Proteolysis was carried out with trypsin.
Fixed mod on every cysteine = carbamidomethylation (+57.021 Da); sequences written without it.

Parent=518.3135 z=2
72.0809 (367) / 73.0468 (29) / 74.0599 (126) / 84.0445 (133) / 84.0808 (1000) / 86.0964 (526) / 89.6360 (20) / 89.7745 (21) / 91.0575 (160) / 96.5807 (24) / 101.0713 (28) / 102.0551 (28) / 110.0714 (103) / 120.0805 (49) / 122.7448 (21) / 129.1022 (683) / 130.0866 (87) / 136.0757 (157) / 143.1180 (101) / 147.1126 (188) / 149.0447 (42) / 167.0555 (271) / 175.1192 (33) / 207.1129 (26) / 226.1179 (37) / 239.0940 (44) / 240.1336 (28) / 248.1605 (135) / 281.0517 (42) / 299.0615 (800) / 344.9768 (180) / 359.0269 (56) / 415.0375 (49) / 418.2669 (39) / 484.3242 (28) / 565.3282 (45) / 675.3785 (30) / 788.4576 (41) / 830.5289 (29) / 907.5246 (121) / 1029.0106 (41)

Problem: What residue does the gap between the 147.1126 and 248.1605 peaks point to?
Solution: The residue matching the gap of 101.0479 is threonine (T), residue mass 101.0477.

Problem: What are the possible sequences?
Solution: KGSVVFGITK (prob. 99%)

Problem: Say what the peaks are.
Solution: y1 (147.1126) | y2 (248.1605) | y4 (418.2669) | y5 (565.3282) | y9 (907.5246) | b7 (675.3785) | b8 (788.4576) | y1-H2O (129.1022) | y1-NH3 (130.0866) | imm V (72.0809) | imm T (74.0599) | imm K-NH3 (84.0808) | imm L/I (86.0964) | imm F (120.0805)

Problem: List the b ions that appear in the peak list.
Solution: b7 and b8.

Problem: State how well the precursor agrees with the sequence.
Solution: The theoretical m/z is 518.3135, which gives an error of 0.0 ppm.

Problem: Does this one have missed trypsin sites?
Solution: 1, after K1.